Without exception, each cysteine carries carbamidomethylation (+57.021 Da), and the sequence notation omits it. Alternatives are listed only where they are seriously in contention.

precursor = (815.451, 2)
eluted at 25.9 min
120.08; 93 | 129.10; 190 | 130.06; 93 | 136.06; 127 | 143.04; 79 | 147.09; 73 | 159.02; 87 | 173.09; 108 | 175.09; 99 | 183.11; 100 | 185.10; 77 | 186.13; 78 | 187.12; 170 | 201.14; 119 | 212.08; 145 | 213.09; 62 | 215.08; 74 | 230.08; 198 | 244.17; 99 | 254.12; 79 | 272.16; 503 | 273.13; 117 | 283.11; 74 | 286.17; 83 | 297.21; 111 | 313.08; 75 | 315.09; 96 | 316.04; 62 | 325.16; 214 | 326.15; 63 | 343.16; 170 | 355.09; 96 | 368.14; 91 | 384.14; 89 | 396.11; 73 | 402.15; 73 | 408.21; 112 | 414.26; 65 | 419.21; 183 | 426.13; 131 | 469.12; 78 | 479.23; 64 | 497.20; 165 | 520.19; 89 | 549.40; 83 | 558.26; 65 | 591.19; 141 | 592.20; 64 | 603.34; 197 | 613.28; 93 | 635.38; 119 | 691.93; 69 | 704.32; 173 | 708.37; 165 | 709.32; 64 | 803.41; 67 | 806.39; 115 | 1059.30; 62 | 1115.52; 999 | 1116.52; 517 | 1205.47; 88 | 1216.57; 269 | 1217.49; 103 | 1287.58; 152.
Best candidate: AASIATPNTVIATPFR
Probability correct: 0.98
Elemental formula: C73H120N20O22 | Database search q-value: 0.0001 | Protein's organism: Drosophila melanogaster | Measured neutral mass: 1628.887 Da | Stretches of unproven order: P7-T9, P14-F15
Peak assignments:
- imm F, 120.08
- b2, 143.04
- y1, 175.09
- b3-H2O, 212.08
- b3, 230.08
- a4, 315.09
- b4-H2O, 325.16
- b4, 343.16
- b5-H2O, 396.11
- y3-NH3, 402.15
- b5, 414.26
- y3, 419.21
- b6-H2O, 497.20
- y4, 520.19
- y10-H2O++, 549.40
- y10++, 558.26
- y5, 591.19
- y5 isotope, 592.20
- y12-H2O++, 635.38
- y13-H2O++, 691.93
- y6, 704.32
- b8-H2O, 708.37
- y7, 803.41
- precursor-H2O++, 806.39
- y10, 1115.52
- y10 isotope, 1116.52
- y11, 1216.57
- y11 isotope, 1217.49
- y12, 1287.58

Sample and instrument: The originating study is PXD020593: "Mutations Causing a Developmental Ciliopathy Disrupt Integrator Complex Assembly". Species listed for the study: Drosophila melanogaster and Homo sapiens. The sample: strain: S2. Proteolysis: trypsin. Instrument: Orbitrap Fusion. Fragment masses are of low resolution, good to about 0.5 m/z.